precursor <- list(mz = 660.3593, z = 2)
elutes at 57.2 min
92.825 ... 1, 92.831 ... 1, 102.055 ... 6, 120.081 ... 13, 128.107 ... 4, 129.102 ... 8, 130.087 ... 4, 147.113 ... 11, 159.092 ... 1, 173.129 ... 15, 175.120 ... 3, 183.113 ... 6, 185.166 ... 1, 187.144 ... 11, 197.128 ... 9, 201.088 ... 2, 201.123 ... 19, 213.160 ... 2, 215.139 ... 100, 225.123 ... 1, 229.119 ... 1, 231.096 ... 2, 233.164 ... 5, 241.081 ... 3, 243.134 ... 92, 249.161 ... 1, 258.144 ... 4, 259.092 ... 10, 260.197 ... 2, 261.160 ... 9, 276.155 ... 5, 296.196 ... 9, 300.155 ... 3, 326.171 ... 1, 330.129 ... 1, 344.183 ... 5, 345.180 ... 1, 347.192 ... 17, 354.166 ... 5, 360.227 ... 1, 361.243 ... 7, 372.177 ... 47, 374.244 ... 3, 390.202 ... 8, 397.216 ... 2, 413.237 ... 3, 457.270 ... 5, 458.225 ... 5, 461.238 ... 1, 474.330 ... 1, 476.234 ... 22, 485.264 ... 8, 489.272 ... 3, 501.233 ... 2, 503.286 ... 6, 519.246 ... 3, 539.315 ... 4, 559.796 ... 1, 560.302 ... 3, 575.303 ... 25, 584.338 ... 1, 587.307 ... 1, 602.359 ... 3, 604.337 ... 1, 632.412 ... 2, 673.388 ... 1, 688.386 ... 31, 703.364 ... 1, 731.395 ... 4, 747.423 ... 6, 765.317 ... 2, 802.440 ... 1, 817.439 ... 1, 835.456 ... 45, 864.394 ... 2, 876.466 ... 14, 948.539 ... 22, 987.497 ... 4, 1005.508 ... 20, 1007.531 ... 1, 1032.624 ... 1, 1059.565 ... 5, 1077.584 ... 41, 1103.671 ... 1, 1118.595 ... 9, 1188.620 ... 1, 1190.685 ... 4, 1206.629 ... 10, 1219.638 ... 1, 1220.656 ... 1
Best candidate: LEELFLVEAEK
Probability: 99%
Precursor mass error: +1.5 ppm | Matched intensity: 78% | Bond coverage: 10 of 10 | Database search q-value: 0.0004 | Species: Psylliodes chrysocephalus | Observed mass: 1318.704 Da | Stretches of unproven order: none
Fragment assignments:
imm E 102.055
imm F 120.081
y1-18 129.102
y1-17 130.087
y1 147.113
int. LV-28 185.166
int. EA 201.088
int. VE-28 201.123
int. LV 213.160
a2 215.139
b2-18 225.123
int. VE 229.119
int. EE-28 231.096
int. LF-28 233.164
int. EE-18 241.081
b2 243.134
y2-18 258.144
int. EE 259.092
int. LF 261.160
y2 276.155
int. VEA 300.155
int. EAE 330.129
a3 344.183
y3 347.192
b3-18 354.166
int. FLV 360.227
b3 372.177
int. LFL 374.244
int. ELF 390.202
int. LVEA 413.237
y4-18 458.225
y4 476.234
b4 485.264
int. FLVE 489.272
int. ELFL 503.286
int. EELF 519.246
y5 575.303
y6 688.386
y7-18 817.439
y7 835.456
y8 948.539
y9-18 1059.565
y9 1077.584
y10-18 1188.620
y10 1206.629

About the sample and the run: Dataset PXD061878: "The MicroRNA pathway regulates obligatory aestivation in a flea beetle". The material is from Psylliodes chrysocephalus. Sample conditions: material: whole body, adult females (pool of 4). The protease used was trypsin. Data were collected with HCD fragmentation on Q Exactive.